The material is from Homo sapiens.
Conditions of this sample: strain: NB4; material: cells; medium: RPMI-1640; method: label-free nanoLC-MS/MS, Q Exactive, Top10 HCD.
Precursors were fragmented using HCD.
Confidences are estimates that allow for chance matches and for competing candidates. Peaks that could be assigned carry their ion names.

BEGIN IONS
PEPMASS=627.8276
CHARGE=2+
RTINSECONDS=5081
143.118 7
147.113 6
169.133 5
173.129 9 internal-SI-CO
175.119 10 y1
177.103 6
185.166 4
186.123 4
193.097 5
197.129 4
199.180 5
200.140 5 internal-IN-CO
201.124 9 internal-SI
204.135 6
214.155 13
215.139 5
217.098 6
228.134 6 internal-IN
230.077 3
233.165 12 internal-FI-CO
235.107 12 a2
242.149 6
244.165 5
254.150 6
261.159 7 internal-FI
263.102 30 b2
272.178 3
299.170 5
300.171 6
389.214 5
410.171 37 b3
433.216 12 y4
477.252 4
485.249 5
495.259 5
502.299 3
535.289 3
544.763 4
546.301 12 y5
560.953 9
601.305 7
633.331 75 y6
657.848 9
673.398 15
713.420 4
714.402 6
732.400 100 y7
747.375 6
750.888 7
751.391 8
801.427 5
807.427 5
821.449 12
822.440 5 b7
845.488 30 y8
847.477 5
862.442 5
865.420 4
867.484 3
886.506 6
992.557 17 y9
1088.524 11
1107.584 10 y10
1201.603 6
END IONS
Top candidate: FDFIVSINGSR (prob. 99%)
Elemental formula: C57H87N15O17
Mass error: +0.2 ppm
Explained intensity: 60%
Cleavages seen: 8 of 10
Protein's organism: Homo sapiens
Precursor neutral mass: 1253.641 Da
Order not fixed by the main ion series: N8-S10